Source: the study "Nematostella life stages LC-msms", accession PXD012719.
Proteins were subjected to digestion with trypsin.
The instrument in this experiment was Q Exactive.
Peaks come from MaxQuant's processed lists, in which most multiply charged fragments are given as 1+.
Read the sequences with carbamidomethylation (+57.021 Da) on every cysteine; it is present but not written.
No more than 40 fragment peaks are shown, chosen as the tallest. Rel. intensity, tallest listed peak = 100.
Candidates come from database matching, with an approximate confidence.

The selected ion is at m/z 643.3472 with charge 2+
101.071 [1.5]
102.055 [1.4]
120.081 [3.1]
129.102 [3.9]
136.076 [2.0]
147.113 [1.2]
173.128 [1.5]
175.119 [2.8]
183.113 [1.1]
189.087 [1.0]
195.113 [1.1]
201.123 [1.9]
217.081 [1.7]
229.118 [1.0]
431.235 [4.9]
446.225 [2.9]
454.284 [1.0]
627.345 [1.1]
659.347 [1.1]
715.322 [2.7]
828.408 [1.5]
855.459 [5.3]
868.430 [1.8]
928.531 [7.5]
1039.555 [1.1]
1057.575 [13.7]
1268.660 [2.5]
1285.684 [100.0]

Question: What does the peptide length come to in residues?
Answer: Length: 10 residues.

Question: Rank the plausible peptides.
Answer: LDELRLDQQR - 0.99

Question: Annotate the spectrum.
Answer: y(1) (175.119) | y(3) (431.235) | y(5) (659.347) | y(7) (928.531) | y(8) (1057.575) | b(2) (229.118) | b(5) (627.345) | b(7) (855.459) | y(8)-H2O (1039.555) | a(2) (201.123) | precursor (1285.684) | immonium Q (101.071) | immonium E (102.055)